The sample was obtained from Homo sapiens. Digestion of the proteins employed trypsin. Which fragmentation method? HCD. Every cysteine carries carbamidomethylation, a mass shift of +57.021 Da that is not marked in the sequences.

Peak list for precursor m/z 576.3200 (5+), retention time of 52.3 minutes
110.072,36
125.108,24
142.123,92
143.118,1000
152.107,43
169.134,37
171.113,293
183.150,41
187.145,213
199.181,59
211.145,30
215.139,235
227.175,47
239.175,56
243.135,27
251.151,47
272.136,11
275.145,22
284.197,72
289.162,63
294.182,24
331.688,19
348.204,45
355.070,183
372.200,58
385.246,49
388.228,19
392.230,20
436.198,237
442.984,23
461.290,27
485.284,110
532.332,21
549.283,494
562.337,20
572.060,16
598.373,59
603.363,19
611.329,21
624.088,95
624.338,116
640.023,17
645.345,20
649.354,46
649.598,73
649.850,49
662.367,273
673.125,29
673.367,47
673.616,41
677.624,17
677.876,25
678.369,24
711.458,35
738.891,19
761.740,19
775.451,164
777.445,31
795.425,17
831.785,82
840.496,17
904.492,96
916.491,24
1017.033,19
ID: GLLTPLHLAAGNRDSKDTLELLLM(+15.99)NR (0.90)
Formula: C124H213N37O39S
Mass error: +3.3 ppm
Cleavages seen: 11 of 25
Neutral mass: 2876.564 Da
Order not fixed by the main ion series: G1-L2, P5-L6, H7-L8, A9-L19, N25-R26
Ions assigned:
110.072: imm H
143.118: a2
171.113: b2
183.150: int(PL-CO)
187.145: int(LT-CO)
199.181: int(LL-CO)
211.145: int(PL)
215.139: int(LT)
227.175: int(LL)
243.135: int(LE)
251.151: int(LH)
272.136: y2-NH3
275.145: y4 2+
284.197: b3
289.162: y2
331.688: y5 2+
348.204: int(PLH)
372.200: y3-CH4SO
385.246: b4
388.228: y6 2+
436.198: y3
461.290: int(PLHL)
485.284: y4-CH4SO
549.283: y4
598.373: y5-CH4SO
603.363: int(PLHLAA)
645.345: y5-NH3
662.367: y5
711.458: y6-CH4SO
761.740: y20 3+
775.451: y6
831.785: y22 3+
840.496: y7-CH4SO
904.492: y7
1017.033: y18 2+